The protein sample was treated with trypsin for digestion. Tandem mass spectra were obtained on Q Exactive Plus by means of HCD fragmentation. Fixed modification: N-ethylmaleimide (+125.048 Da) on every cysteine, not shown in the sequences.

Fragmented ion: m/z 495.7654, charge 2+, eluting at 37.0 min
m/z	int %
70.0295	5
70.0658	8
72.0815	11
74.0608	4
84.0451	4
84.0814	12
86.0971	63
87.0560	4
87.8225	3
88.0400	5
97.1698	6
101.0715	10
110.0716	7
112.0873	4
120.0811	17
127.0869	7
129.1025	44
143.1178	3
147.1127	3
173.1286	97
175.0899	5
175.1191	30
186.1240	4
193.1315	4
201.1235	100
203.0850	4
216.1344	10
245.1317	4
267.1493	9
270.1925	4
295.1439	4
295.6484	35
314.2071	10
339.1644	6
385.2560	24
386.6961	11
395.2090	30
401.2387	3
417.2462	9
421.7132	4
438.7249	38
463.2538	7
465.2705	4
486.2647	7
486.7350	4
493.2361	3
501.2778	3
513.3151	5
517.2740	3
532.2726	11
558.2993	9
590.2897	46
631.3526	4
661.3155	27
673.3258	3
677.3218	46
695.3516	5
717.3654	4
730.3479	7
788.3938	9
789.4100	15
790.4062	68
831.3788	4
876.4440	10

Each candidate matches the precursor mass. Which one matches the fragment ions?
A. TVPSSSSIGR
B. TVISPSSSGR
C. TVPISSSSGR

Result: B, TVISPSSSGR. A count of matched b and y ions gives 3 for A, 10 for B and 4 for C.

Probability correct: 0.99
Peaks accounted for:
  201.1235 b2
  173.1286 a2
  790.4062 y8
  86.0971 imm L/I
  677.3218 y7
  590.2897 y6
  295.6484 y6^2+
  175.1191 y1
  72.0815 imm V
  314.2071 b3
  70.0658 imm P
  339.1644 y7^2+
  74.0608 a1
  112.0873 imm R-NH3
  493.2361 y5
  401.2387 b4